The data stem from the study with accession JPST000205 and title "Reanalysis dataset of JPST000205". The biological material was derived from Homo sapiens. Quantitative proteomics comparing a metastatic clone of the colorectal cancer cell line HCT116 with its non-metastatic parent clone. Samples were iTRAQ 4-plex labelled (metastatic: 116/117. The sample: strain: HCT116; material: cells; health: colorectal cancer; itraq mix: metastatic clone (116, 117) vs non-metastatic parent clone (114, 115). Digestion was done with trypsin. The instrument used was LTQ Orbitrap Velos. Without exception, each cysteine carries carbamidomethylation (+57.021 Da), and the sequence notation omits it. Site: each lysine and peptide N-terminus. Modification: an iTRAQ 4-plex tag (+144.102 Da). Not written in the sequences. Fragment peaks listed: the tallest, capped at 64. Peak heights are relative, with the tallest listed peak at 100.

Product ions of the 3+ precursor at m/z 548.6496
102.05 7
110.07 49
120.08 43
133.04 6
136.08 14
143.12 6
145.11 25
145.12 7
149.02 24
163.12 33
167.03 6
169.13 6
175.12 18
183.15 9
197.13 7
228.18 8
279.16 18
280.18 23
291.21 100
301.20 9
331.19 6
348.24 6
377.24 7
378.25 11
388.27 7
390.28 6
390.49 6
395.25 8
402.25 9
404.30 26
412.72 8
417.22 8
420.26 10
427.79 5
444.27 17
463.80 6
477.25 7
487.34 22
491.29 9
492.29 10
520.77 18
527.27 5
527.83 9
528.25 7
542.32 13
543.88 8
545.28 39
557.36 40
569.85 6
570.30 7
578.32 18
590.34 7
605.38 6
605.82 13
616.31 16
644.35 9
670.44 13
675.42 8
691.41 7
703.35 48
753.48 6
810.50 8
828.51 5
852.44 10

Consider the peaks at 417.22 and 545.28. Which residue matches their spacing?
A gap of 128.06 fits glutamine (Q), residue mass 128.06.

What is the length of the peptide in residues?
Residues: 13.

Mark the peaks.
175.12: y_1 | 417.22: y_3 | 545.28: y_4 | 616.31: y_5 | 703.35: y_6 | 331.19: b_1 | 444.27: b_2 | 557.36: b_3 | 670.44: b_4 | 828.51: b_6 | 527.27: y_4-H2O | 528.25: y_4-NH3 | 753.48: b_5-H2O | 810.50: b_6-H2O

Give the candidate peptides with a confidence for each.
WLLLTGISAQQNR [99%]

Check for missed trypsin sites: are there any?
No missed cleavages.

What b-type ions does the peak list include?
b1, b2, b3, b4 and b6.